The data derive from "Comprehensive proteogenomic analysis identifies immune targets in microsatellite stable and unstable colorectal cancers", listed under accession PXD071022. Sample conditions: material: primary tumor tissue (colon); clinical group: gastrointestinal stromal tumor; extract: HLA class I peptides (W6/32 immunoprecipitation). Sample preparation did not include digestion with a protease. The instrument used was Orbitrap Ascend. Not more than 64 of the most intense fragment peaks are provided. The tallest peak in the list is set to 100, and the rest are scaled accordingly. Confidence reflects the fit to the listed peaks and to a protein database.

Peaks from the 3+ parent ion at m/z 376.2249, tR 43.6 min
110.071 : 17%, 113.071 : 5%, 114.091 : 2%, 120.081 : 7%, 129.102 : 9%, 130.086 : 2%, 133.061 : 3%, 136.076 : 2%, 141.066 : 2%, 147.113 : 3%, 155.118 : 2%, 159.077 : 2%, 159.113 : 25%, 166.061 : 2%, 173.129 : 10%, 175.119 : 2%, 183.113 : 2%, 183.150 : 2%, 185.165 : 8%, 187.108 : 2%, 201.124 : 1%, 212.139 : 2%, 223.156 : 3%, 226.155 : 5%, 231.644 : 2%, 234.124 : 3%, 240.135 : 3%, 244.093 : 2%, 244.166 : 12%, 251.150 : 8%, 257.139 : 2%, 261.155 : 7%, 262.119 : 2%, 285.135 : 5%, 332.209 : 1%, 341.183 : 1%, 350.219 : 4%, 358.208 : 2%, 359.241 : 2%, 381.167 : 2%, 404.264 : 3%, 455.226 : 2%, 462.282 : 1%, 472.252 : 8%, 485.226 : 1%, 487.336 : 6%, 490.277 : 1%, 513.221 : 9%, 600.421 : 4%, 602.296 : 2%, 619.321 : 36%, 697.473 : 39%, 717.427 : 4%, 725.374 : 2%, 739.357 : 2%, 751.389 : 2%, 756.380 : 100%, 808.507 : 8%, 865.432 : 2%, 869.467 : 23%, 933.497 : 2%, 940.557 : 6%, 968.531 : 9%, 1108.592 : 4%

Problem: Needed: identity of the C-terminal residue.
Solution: Arginine, symbol R.

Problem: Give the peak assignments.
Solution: 159.113 = a2; 175.119 = y1; 187.108 = b2; 359.241 = y3; 487.336 = y4; 600.421 = y5; 697.473 = y6; 808.507 = y7-NH3; 940.557 = y8

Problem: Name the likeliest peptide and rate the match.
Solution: SVDQPLKIAR, 0.99

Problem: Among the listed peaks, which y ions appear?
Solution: y1, y3, y4, y5, y6 and y8.

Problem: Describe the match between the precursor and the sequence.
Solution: The calculated m/z comes out at 376.2241, for an error of +2.0 ppm.

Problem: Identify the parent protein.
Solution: F-actin-capping protein subunit beta (CAPZB, P47756), residues 42 to 51.

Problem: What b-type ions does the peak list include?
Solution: b2.